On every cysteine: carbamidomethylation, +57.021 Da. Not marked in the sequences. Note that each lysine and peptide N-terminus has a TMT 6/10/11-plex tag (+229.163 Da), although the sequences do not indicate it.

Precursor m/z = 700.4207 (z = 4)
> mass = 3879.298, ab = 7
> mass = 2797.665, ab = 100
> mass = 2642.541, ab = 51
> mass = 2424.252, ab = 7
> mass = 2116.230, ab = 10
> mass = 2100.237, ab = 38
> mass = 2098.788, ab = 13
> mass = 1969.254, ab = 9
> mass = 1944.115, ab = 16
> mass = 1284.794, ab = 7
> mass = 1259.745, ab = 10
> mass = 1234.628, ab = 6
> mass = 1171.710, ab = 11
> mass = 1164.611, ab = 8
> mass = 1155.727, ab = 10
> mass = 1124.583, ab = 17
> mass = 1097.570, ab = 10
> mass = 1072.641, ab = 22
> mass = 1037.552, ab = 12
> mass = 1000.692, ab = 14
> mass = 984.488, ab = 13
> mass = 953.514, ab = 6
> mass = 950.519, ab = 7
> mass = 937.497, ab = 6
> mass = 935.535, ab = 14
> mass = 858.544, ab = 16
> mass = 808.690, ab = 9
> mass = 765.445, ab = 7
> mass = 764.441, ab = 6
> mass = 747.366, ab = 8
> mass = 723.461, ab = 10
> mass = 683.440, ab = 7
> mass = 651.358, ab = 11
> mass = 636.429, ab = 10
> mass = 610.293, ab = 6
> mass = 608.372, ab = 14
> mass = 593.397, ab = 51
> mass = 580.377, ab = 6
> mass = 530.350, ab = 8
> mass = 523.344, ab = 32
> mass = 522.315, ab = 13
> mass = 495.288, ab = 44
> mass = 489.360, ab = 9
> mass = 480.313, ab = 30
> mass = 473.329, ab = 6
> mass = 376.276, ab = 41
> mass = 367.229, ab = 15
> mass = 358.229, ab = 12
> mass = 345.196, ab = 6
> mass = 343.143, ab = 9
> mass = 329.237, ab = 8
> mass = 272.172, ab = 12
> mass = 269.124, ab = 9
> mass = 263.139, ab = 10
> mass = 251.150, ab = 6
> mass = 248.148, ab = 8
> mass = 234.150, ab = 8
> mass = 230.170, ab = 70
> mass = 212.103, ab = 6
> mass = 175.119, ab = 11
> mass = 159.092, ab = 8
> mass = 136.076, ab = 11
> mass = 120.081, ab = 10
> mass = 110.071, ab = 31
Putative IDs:
  DIKLENLMLDKDGHIK	0.45
  DLKLENLMLDKDGHIK	0.45
Peak annotations for the first candidate: 110.071 [imm. H], 230.170 [tag ion], 345.196 [b1], 376.276 [y1], 489.360 [y2], 683.440 [y4], 1155.727 [y6], 1171.710 [b6], 1284.794 [b7], 2116.230 [b12]

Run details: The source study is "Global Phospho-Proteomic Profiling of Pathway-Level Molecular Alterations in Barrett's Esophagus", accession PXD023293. Derived from Homo sapiens. Conditions of this sample: material: esophageal biopsy; multiplexed: Barrett's esophagus, paired adjacent normal and non-Barrett's control biopsies. Cleavage enzyme: trypsin. Spectrometer: Q Exactive HF-X. Multiply charged fragments may be listed at their singly charged m/z, since the data were charge-deconvoluted.